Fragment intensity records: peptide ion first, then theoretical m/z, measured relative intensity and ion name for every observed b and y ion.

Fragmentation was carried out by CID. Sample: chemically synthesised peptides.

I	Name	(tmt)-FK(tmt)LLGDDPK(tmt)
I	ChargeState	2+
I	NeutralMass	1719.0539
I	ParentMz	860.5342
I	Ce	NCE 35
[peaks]
376.276 7 "y1", 377.239 1 "b1", 473.328 90 "y2"
566.860 2 "b6(2+)", 588.355 7 "y3", 624.374 9 "b7(2+)"
734.497 3 "b2", 760.404 2 "y5", 847.581 3 "b3"
960.665 4 "b4", 986.572 1 "y7", 1017.686 1 "b5"
1132.713 25 "b6", 1247.740 100 "b7"
END

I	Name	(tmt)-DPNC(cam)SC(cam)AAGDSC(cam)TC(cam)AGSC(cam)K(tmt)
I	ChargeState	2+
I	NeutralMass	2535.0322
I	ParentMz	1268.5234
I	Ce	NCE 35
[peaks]
376.276 9 "y1", 536.306 38 "y2", 556.293 16 "b3"
623.338 16 "y3", 630.273 6 "y9(2+)", 680.360 53 "y4"
716.323 16 "b4", 751.397 38 "y5", 751.815 9 "y12(2+)"
787.334 12 "y13(2+)", 803.356 22 "b5", 910.865 12 "y15(2+)"
911.428 59 "y6", 963.386 41 "b6", 990.881 19 "y16(2+)"
1012.475 53 "y7", 1034.423 50 "b7", 1047.902 19 "y17(2+)"
1096.428 94 "y18(2+)", 1105.460 88 "b8", 1162.482 38 "b9"
1172.506 69 "y8", 1277.509 100 "b10", 1364.541 22 "b11"
1374.565 38 "y10", 1431.586 97 "y11", 1502.624 59 "y12"
1524.572 12 "b12", 1573.661 34 "y13", 1625.619 22 "b13"
1733.691 19 "y14", 1785.650 12 "b14", 1820.723 12 "y15"
1856.687 34 "b15", 1913.708 9 "b16", 1980.754 12 "y16"
END

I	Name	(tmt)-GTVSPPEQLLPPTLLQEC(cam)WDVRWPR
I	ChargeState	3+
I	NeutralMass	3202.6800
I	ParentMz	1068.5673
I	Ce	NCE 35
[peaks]
357.214 17 "y5(2+)", 388.239 9 "b2", 414.727 2 "y6(2+)"
458.251 4 "y3", 487.308 16 "b3", 574.340 34 "b4"
587.782 7 "y8(2+)", 614.352 2 "y4", 652.304 2 "y9(2+)"
671.393 2 "b5", 713.421 28 "y5", 716.333 3 "y10(2+)"
768.445 2 "b6", 772.875 5 "y11(2+)", 828.448 3 "y6"
829.417 2 "y12(2+)", 879.941 1 "y13(2+)", 897.488 12 "b7"
928.467 3 "y14(2+)", 976.994 33 "y15(2+)", 1014.527 13 "y7"
1025.547 26 "b8", 1033.536 31 "y16(2+)", 1138.631 17 "b9"
1154.107 7 "y18(2+)", 1174.557 3 "y8", 1218.628 6 "y19(2+)"
1251.715 52 "b10", 1303.600 2 "y9", 1315.681 100 "y21(2+)"
1348.767 2 "b11", 1359.197 46 "y22(2+)", 1373.725 13 "b22(2+)"
1408.731 12 "y23(2+)", 1431.659 2 "y10", 1459.255 6 "y24(2+)"
1466.765 6 "b23(2+)", 1515.292 6 "b24(2+)", 1546.868 1 "b13"
1659.952 2 "b14", 1773.036 1 "b15", 1952.980 8 "y15"
END

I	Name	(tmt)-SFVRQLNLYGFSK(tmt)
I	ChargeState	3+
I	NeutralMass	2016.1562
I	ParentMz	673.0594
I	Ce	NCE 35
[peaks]
305.692 4 "y3(2+)", 317.202 4 "b1", 360.224 17 "b4(2+)"
376.276 29 "y1", 415.734 12 "y5(2+)", 424.253 8 "b5(2+)"
463.308 58 "y2", 464.271 21 "b2", 472.276 12 "y6(2+)"
480.795 4 "b6(2+)", 529.298 17 "y7(2+)", 537.817 75 "b7(2+)"
563.339 25 "b3", 585.840 17 "y8(2+)", 594.359 83 "b8(2+)"
610.376 46 "y3", 675.890 8 "b9(2+)", 704.401 46 "b10(2+)"
719.440 4 "b4", 727.919 12 "y10(2+)", 777.454 25 "y11(2+)"
821.451 12 "b12(2+)", 830.461 100 "y5", 847.499 4 "b5"
850.988 21 "y12(2+)", 943.545 25 "y6", 960.583 4 "b6"
1057.588 17 "y7", 1074.626 4 "b7", 1170.672 12 "y8"
1187.710 12 "b8", 1298.731 4 "y9"
END

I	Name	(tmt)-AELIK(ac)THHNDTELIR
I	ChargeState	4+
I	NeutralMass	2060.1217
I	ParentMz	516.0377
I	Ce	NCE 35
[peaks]
175.119 5 "y1", 201.147 2 "y3(2+)", 288.203 9 "y2"
301.207 2 "b1", 316.192 3 "y5(2+)", 378.860 2 "y9(3+)"
401.287 26 "y3", 412.542 8 "y10(3+)", 413.765 5 "b5(2+)"
430.250 29 "b2", 439.249 11 "b9(3+)", 464.289 6 "b6(2+)"
469.244 17 "y11(3+)", 477.591 61 "b10(3+)", 499.257 22 "y8(2+)"
506.939 68 "y12(3+)", 511.274 2 "b11(3+)", 530.330 27 "y4"
532.819 5 "b7(2+)", 543.334 60 "b3", 544.634 20 "y13(3+)"
554.288 20 "b12(3+)", 567.786 16 "y9(2+)", 587.648 7 "y14(3+)"
591.983 8 "b13(3+)", 601.348 19 "b8(2+)", 618.310 43 "y10(2+)"
629.677 13 "b14(3+)", 631.377 26 "y5", 656.418 18 "b4"
658.370 7 "b9(2+)", 703.363 100 "y11(2+)", 715.883 9 "b10(2+)"
746.404 6 "y6", 759.905 16 "y12(2+)", 766.407 2 "b11(2+)"
816.447 1 "y13(2+)", 826.524 3 "b5", 830.928 5 "b12(2+)"
860.447 4 "y7", 887.470 2 "b13(2+)", 997.506 4 "y8"
END

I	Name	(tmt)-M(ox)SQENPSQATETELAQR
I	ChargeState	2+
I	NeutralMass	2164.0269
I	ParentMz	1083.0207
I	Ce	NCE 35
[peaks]
374.215 3 "y3", 377.206 12 "b1", 464.238 2 "b2"
474.243 2 "y8(2+)", 487.299 23 "y4", 616.341 11 "y5"
617.307 3 "y11(2+)", 717.389 52 "y6", 721.339 33 "b4"
835.382 48 "b5", 846.432 22 "y7", 947.479 31 "y8"
1018.516 36 "y9", 1019.467 89 "b7", 1146.575 9 "y10"
1147.525 22 "b8", 1218.562 14 "b9", 1233.607 8 "y11"
1319.610 3 "b10", 1330.660 100 "y12", 1444.703 45 "y13"
1448.652 22 "b11", 1549.700 2 "b12", 1573.745 14 "y14"
1678.743 8 "b13", 1701.804 3 "y15", 1788.836 17 "y16"
1791.827 11 "b14", 1862.864 8 "b15", 1990.922 8 "b16"
END

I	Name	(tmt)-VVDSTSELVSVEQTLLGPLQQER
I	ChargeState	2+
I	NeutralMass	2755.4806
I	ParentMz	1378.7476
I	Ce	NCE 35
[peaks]
428.307 7 "b2", 543.334 54 "b3", 560.279 2 "y4"
630.366 9 "b4", 731.414 11 "b5", 770.416 17 "y6"
818.446 10 "b6", 827.437 85 "y7", 905.507 1 "y16(2+)"
940.521 36 "y8", 947.488 58 "b7", 1053.605 24 "y9"
1060.572 73 "b8", 1154.653 28 "y10", 1159.641 96 "b9"
1246.673 22 "b10", 1282.711 32 "y11", 1345.741 5 "b11"
1411.754 51 "y12", 1474.784 20 "b12", 1510.822 21 "y13"
1597.854 100 "y14", 1602.842 18 "b13", 1696.923 36 "y15"
1703.890 9 "b14", 1810.007 27 "y16", 1816.974 11 "b15"
1930.058 26 "b16", 1939.049 6 "y17", 1987.080 7 "b17"
END

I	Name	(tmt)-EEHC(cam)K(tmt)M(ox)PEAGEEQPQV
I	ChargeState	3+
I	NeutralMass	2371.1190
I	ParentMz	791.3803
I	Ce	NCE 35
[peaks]
343.198 11 "y3", 571.805 1 "b5(2+)", 625.314 1 "b3"
645.323 4 "b6(2+)", 693.849 1 "b7(2+)", 758.370 9 "b8(2+)"
822.400 2 "b10(2+)", 886.921 5 "b11(2+)", 951.442 13 "b12(2+)"
1007.464 2 "y15(2+)", 1015.472 100 "b13(2+)"
END

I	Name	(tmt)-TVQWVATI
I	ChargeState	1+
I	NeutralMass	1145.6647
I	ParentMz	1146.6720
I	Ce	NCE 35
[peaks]
331.218 2 "b1", 430.286 8 "b2", 558.345 35 "b3"
744.424 68 "b4", 843.493 100 "b5", 914.530 79 "b6"
1015.577 60 "b7"
END